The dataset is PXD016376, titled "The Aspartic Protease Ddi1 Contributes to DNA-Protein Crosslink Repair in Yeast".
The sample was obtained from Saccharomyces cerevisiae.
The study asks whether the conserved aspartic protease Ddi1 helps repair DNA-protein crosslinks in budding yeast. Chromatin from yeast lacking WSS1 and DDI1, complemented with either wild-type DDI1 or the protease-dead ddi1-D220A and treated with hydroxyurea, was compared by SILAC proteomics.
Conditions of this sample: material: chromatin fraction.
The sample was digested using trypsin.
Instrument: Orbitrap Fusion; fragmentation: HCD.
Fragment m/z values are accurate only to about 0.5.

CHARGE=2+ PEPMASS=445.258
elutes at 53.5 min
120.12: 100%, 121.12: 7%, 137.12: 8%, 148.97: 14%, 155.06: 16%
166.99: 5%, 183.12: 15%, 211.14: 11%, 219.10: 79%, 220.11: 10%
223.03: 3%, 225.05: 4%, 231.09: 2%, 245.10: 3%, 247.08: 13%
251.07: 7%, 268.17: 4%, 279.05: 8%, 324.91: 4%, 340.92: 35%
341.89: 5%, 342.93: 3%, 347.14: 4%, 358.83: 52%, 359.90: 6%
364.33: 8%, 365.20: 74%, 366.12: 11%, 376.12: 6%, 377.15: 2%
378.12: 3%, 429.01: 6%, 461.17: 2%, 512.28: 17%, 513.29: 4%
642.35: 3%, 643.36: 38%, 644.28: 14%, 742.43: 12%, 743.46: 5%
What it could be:
1. FVMFPIK(+8.01), firm
Modifications: a heavy SILAC label on K7; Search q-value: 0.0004; Source protein: Ribonucleoside-diphosphate reductase small chain 2 (RNR4, P49723); Location: 35-41; Organism: Saccharomyces cerevisiae; Observed mass: 888.501 Da; Residues whose order the peaks leave open: none
Peak annotations: 137.12: y1-H2O, 155.06: y1, 219.10: a2, 247.08: b2, 251.07: y2-NH3, 268.17: y2, 347.14: y3-H2O, 365.20: y3, 366.12: y3+i, 378.12: b3, 512.28: y4, 513.29: y4+i, 643.36: y5, 644.28: y5+i, 742.43: y6, 743.46: y6+i